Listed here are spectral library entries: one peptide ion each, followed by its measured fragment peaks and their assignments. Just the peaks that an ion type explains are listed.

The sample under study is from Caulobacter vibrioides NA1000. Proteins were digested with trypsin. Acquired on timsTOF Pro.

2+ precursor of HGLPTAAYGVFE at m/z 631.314
295.126 78 y2
308.169 4 b3
451.219 4 y4
488.259 3 b5-H2O
559.295 7 b6-H2O
577.305 28 b6
614.288 4 y5
620.352 5 a7
622.299 4 prec-H2O(2+)
622.807 14 prec-NH3(2+)
648.343 63 b7
756.361 3 y7
783.411 9 a8
811.405 48 b8
840.427 5 a9
850.423 5 b9-H2O
868.430 33 b9
939.502 23 a10
967.494 100 b10
ID confidence: high, 99%

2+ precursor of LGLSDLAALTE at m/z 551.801
231.098 16 y2-H2O
249.105 49 y2
362.192 20 y3
458.262 13 a5
468.249 17 b5-H2O
486.254 48 b5
581.327 28 b6-H2O
599.337 83 b6
642.378 32 a7
652.366 28 b7-H2O
670.369 22 b7
713.418 35 a8
723.405 72 b8-H2O
741.412 100 b8
801.393 18 y8-H2O
854.493 33 b9
937.530 14 b10-H2O
955.546 13 b10
971.508 18 y10-H2O
ID confidence: high, 99%